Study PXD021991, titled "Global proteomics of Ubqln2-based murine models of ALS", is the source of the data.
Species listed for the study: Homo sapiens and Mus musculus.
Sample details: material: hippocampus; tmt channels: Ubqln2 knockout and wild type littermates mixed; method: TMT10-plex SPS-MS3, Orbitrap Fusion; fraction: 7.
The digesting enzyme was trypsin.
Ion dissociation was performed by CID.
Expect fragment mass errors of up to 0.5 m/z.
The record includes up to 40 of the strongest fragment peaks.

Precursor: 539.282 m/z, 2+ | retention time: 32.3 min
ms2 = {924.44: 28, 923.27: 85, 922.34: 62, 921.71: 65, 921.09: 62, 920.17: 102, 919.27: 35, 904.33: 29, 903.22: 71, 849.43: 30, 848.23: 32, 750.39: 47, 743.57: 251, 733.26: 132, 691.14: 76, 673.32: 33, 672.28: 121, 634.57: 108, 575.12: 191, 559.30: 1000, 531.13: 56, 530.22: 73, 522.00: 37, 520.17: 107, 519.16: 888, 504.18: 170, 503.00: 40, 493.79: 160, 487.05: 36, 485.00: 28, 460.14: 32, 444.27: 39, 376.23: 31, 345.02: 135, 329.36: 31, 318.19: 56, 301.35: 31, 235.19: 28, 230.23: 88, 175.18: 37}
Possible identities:
- [TMT6plex]-DVDLAC[Carbamidomethyl]R - 0.60
- [TMT6plex]-DVDIAC[Carbamidomethyl]R - 0.40
These differ only by I and L, which have the same mass.
Precursor neutral mass: 1076.549 Da
Fragment assignments, assuming the first: 175.18 y(1) | 345.02 b(1) | 444.27 b(2) | 519.16 y(4) | 520.17 y(4) isotope | 530.22 p-H2O^2 | 559.30 b(3) | 672.28 b(4) | 673.32 b(4) isotope | 733.26 y(6) | 743.57 b(5) | 903.22 b(6) | 904.33 b(6) isotope